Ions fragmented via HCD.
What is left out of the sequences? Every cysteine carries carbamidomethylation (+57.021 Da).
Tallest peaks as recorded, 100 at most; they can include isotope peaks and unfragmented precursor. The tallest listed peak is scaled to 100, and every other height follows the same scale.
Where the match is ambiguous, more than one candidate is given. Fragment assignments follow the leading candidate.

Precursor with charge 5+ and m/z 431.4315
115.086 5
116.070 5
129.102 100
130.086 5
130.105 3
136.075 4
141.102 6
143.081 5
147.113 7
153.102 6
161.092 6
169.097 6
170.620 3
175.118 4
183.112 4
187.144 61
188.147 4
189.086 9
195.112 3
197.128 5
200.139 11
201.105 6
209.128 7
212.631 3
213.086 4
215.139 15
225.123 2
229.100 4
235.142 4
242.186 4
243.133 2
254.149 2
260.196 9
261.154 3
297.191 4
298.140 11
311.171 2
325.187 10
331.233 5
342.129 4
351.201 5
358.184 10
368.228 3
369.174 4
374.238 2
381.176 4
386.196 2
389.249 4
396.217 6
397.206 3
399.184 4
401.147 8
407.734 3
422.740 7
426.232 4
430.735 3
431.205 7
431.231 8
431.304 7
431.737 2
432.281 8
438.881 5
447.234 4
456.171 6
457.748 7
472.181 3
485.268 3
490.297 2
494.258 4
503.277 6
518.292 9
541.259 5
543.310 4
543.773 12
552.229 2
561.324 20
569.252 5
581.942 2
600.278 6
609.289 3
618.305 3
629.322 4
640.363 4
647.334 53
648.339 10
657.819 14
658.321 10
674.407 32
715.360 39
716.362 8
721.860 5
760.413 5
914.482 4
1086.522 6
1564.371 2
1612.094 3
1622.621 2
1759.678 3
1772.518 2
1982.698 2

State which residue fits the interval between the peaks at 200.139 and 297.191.
A gap of 97.052 fits proline (P), residue mass 97.053.

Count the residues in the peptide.
20 residues.

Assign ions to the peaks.
y1 (147.113); y2 (260.196); y3 (374.238); y4 (503.277); y5 (618.305); y6 (715.360); y6^2 (358.184); y8 (914.482); y8^2 (457.748); y10 (1086.522); y10^2 (543.773); y11^2 (609.289); y12^2 (657.819); y12^3 (438.881); y13^2 (721.860); b2 (200.139); b3 (297.191); b4 (368.228); y1-H2O (129.102); y1-NH3 (130.086); y2-H2O (242.186); y4-H2O (485.268); y11-H2O^2 (600.278); b2-NH3 (183.112); b4-NH3 (351.201); b13-NH3^2 (647.334); PAE internal (298.140); PDE internal (342.129); PAET internal (399.184); PMGN(deam) internal (401.147); KPAE internal (426.232); PDEN internal (456.171); PMGN(deam)A internal (472.181); PDENL internal (569.252); PAETLK internal (640.363); y1-H2O M+1 (130.105); y12^2 M+1 (658.321); y6 M+1 (716.362)

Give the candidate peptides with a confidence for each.
AKPAETLKPMGN(deam)AKPDENLK [firm]

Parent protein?
Myosin light chain kinase, smooth muscle (MYLK, Q15746), residues 1041 to 1060.

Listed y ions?
y1, y2, y3, y4, y5, y6, y8, y10, y11, y12 and y13.